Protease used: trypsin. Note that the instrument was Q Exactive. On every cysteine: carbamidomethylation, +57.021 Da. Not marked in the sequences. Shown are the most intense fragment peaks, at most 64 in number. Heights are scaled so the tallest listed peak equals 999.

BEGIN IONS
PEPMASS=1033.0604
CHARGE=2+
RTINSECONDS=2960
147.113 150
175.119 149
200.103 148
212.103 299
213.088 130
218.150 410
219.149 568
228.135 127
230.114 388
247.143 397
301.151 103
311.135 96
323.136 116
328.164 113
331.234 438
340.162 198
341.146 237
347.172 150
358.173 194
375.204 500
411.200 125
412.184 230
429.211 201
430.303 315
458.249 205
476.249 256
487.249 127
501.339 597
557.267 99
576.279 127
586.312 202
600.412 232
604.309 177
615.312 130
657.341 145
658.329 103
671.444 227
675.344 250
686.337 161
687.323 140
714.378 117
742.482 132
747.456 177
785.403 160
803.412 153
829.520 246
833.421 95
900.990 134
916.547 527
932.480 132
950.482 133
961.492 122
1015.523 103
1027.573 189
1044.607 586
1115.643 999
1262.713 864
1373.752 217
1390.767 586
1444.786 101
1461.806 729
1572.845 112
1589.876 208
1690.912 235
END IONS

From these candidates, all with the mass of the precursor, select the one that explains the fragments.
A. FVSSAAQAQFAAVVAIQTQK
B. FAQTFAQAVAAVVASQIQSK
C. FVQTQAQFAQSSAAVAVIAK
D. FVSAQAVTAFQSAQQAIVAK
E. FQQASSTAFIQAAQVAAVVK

Option: C; peptide: FVQTQAQFAQSSAAVAVIAK. Counting the matched b and y ions gives 2 for A, 2 for B, 24 for C, 7 for D and 1 for E.

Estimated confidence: very strong
Labelled peaks: y12 (1115.64), y13 (1262.71), y15 (1461.81), y5 (501.34), y14 (1390.77), y11 (1044.61), a2 (219.15), y10 (916.55), b3 (375.20), y3 (331.23), y2 (218.15), b2 (247.14), int. QT (230.11), y4 (430.30), int. QT-18 (212.10), b4 (476.25), b6 (675.34), y9 (829.52), y17 (1690.91), y6 (600.41), y7 (671.44), y14-17 (1373.75), y16 (1589.88), int. QTQA (429.21), b3-17 (358.17), y11-17 (1027.57), b5 (604.31), b7-18 (785.40), b7 (803.41), y1 (147.11), int. AQF (347.17), int. QA (200.10), b6-18 (657.34), y18-18(2+) (900.99), b8 (950.48), y8 (742.48), int. VQ (228.14), int. QAQ (328.16), y16-17 (1572.85), int. TQA (301.15), y15-17 (1444.79)